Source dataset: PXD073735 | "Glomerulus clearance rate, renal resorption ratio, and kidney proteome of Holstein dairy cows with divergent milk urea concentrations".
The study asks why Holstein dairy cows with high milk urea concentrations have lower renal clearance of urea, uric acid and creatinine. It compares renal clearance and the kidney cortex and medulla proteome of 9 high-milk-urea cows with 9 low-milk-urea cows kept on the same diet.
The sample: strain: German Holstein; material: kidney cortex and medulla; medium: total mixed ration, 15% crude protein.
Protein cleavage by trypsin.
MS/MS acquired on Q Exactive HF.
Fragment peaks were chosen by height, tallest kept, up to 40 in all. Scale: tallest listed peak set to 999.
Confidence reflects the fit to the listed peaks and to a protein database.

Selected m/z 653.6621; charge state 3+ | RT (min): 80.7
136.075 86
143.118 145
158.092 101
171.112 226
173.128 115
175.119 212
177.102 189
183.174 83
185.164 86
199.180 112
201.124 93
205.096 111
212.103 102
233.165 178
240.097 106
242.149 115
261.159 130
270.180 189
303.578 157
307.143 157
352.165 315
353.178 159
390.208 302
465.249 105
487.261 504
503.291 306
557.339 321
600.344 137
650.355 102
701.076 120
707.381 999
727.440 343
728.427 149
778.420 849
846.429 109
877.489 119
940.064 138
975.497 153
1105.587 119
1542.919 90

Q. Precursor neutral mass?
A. The expression (m/z − 1.00728) × 3 evaluates to 1957.964 Da.

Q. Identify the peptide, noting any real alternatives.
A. GFFLLESC(+71.04)NVAGFLSQR (0.99)

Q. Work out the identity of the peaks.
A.
| m/z | ion |
|---|---|
| 175.12 | y1 |
| 390.21 | y3 |
| 503.29 | y4 |
| 650.36 | y5 |
| 778.42 | y7 |
| 877.49 | y8 |
| 205.10 | b2 |
| 352.17 | b3 |
| 465.25 | b4 |
| 707.38 | b6 |
| 158.09 | y1-NH3 |
| 487.26 | y9-H2O 2+ |
| 177.10 | a2 |
| 143.12 | int. VA-CO |
| 171.11 | int. VA |
| 173.13 | int. LS-CO |
| 201.12 | int. LS |
| 233.17 | int. FL-CO |
| 261.16 | int. FL |

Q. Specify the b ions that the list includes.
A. b2, b3, b4 and b6.

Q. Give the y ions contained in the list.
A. y1, y3, y4, y5, y7 and y8.

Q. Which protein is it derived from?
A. 17beta-estradiol 17-dehydrogenase (LOC508455, Q2KIL9), residues 310 to 326; it is shared, with other genes numbering 1.